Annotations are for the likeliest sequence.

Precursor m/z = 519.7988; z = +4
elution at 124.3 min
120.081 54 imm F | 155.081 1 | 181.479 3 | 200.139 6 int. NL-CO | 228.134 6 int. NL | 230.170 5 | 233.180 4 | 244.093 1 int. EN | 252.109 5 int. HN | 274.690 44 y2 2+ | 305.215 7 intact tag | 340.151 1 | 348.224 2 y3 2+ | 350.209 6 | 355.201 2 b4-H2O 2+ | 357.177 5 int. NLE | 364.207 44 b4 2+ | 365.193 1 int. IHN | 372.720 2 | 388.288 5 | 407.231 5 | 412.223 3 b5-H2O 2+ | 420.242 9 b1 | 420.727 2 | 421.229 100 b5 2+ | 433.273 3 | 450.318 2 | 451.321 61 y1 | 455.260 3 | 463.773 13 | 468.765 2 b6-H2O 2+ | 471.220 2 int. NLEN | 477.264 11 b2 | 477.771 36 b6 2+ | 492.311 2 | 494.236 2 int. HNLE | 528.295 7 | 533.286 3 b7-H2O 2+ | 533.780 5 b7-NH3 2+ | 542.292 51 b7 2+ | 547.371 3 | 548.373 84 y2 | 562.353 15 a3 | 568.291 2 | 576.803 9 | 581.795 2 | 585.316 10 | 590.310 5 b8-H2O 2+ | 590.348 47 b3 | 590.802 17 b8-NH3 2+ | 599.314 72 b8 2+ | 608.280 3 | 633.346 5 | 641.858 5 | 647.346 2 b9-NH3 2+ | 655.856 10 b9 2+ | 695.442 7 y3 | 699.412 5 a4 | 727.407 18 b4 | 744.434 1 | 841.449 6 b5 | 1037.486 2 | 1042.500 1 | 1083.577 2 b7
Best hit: (tmtpro)-DGIHNLENIAFPK(tmtpro)
Match probability: 0.99
Modified residues: a TMTpro tag on the N-terminus and a TMTpro tag on K13 | Theoretical neutral mass: 2075.1661 Da | Error: +0.0 ppm | Taxon: Mus musculus | Observed mass: 2075.166 Da | Order not shown by the fragments: none

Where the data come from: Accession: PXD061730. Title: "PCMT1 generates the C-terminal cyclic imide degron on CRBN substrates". Organisms in this study: Homo sapiens and Mus musculus. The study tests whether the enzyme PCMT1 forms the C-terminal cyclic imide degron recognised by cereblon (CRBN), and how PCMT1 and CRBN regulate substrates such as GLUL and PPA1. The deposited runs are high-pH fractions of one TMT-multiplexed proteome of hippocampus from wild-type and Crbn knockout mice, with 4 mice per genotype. The sample: run type: fraction series; material: hippocampus; tmt channels: wild type and Crbn knockout mice (4 each); fraction: 14. The proteins had been digested by trypsin. The mass spectrometer used was Orbitrap Eclipse, with HCD as the fragmentation method.